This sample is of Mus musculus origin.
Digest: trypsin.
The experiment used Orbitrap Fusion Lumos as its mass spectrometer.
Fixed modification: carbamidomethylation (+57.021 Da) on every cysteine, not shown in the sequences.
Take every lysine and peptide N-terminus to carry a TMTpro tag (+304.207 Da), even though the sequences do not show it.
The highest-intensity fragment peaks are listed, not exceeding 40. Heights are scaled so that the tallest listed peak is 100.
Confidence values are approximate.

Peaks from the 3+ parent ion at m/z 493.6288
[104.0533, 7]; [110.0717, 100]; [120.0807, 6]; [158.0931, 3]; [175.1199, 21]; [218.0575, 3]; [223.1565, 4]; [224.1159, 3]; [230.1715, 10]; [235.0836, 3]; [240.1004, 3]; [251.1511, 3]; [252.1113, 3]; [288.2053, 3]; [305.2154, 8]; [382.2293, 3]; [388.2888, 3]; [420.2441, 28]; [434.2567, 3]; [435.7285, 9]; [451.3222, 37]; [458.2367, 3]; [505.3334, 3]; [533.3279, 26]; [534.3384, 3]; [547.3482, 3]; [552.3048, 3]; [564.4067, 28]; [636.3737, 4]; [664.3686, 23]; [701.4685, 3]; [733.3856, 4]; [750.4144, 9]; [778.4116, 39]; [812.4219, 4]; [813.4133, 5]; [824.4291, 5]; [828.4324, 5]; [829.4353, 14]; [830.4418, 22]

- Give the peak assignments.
  451.32: y1 +K, 564.41: y2 +L, 701.47: y3 +H, 420.24: b1 +D, 533.33: b2 +L, 664.37: b3 +M, 778.41: b4 +N, 458.24: b5 2+ +H, 505.33: a2, 636.37: a3, 750.41: a4, 223.16: int(HL-CO), 224.12: int(NH-CO), 251.15: int(HL), 252.11: int(NH), 104.05: immonium M, 110.07: immonium H, 305.22: cleaved tag

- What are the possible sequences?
  * DLMNHLK: confident, 99%

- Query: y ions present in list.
  y1, y2 and y3.